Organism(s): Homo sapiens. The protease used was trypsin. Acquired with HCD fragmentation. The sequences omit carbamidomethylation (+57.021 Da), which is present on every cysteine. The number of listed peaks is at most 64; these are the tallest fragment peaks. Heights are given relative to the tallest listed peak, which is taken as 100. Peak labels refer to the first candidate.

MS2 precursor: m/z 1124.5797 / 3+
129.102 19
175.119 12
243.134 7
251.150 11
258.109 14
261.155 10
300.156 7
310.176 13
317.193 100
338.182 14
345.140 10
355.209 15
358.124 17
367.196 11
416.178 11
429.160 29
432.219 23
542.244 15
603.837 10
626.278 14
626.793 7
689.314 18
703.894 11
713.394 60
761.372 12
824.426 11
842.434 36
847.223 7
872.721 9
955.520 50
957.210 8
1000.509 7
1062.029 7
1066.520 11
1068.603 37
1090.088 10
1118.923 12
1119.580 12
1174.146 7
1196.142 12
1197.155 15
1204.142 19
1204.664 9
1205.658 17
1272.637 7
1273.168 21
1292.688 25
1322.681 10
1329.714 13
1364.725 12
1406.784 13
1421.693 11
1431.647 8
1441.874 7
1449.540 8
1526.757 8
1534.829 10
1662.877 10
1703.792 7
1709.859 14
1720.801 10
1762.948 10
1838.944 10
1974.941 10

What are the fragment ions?
* 175.119 = y1 +R
* 317.193 = y3 +AA
* 432.219 = y4 +N[Deamidated]
* 713.394 = y7 +PLA
* 842.434 = y8 +E
* 955.520 = y9 +I
* 1068.603 = y10 +L
* 1205.658 = y11 +H
* 1292.688 = y12 +S
* 1534.829 = y14 +EI
* 1662.877 = y15 +Q
* 1204.142 = y22²⁺
* 1364.725 = y25²⁺ +ALH
* 300.156 = b3 +EGI
* 1066.520 = b10
* 1709.859 = b16
* 824.426 = y8-H2O
* 626.278 = b6-H2O
* 761.372 = b14-H2O²⁺
* 243.134 = internal EI
* 251.150 = internal LH
* 258.109 = internal QE
* 338.182 = internal ISH
* 345.140 = internal SQE
* 416.178 = internal SQEA

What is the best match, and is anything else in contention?
EGISQEALHTQMLTAVQEISHLIEPLAN[Deamidated]AAR
Est. probability: 99%